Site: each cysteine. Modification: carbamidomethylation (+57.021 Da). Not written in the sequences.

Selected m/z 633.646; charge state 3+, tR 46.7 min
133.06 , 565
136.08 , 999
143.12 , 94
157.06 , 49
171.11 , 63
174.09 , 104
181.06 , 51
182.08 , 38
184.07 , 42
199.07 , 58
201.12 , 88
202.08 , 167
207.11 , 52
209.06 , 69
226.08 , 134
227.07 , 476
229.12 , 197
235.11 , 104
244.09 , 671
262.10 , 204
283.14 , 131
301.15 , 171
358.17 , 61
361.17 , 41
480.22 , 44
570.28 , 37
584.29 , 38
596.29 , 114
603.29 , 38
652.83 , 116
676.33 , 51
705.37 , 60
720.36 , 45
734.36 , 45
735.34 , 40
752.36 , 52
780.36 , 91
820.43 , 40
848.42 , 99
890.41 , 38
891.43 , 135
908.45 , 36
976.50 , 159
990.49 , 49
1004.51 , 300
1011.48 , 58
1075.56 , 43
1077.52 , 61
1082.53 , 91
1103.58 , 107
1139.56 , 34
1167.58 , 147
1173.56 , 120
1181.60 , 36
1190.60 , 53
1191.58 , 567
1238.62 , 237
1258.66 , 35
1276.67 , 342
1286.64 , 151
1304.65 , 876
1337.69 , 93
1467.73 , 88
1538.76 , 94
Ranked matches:
* NSVGVGEHPVTGGIYAVEN	0.99
Modified residues: none; Intensity explained: 73%; Bond coverage: 11 of 18; Precursor neutral mass: 1897.916 Da; Termini: one end was not made by the enzyme
Marked peaks: y1 133.06, y2 262.10, y3 361.17, b2 202.08, b3 301.15, b4 358.17, b8 780.36, b11 1077.52, b13 1191.58, b13++ 596.29, b14 1304.65, b14++ 652.83, b15 1467.73, b15++ 734.36, b16 1538.76, y2-H2O 244.09, y10-H2O 1004.51, y12-H2O 1238.62, b2-H2O 184.07, b3-H2O 283.14, b13-H2O 1173.56, b14-H2O 1286.64, a2 174.09, a14 1276.67, GI-CO internal 143.12, GI internal 171.11, VT internal 201.12, YA-CO internal 207.11, VE internal 229.12, YA internal 235.11, immonium Y 136.08

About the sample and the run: Organism: Sordaria macrospora. Enzyme used for proteolysis: trypsin.